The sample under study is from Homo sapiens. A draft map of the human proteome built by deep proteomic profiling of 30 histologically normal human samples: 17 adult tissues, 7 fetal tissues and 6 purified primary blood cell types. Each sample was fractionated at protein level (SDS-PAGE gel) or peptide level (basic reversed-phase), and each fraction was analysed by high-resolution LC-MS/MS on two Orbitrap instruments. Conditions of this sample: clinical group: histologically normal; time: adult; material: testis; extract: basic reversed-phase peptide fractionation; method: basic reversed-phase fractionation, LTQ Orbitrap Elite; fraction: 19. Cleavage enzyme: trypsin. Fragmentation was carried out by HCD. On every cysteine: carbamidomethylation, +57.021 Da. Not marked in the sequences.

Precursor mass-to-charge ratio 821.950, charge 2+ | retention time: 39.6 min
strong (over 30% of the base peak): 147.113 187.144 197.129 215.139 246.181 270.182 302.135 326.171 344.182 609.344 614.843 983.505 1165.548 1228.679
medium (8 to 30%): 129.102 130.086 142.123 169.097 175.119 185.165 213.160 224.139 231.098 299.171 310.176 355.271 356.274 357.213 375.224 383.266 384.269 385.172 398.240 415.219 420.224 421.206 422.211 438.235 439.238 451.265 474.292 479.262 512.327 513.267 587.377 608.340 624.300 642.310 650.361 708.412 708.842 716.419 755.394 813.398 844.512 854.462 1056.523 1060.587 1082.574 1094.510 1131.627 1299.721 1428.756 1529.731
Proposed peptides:
1) ITEAPASEKEIVEVK (99%)
Chemical formula: C72H123N17O26
Intensity explained: 62%
Backbone bonds with an ion: 12 of 14
From protein: High mobility group nucleosome-binding domain-containing protein 5 (HMGN5, P82970)
Stretches of unproven order: I1-T2, S7-E8
Fragment annotation: {"129.102": "y1-H2O+", "130.086": "y1-NH3+", "147.113": "y1+", "169.097": "AP internal", "185.165": "IV-CO internal", "187.144": "a2+", "197.129": "b2-H2O+", "213.160": "IV internal", "215.139": "b2+", "231.098": "TE internal", "246.181": "y2+", "302.135": "TEA internal", "326.171": "b3-H2O+", "344.182": "b3+", "357.213": "y3-H2O+", "375.224": "y3+", "385.172": "PASE internal", "415.219": "b4+", "474.292": "y4+", "513.267": "PASEK internal", "587.377": "y5+", "614.843": "y11++", "642.310": "PASEKE internal", "650.361": "y12++", "716.419": "y6+", "844.512": "y7+", "1056.523": "b10+", "1060.587": "y9+", "1131.627": "y10+", "1228.679": "y11+", "1299.721": "y12+", "1428.756": "y13+"}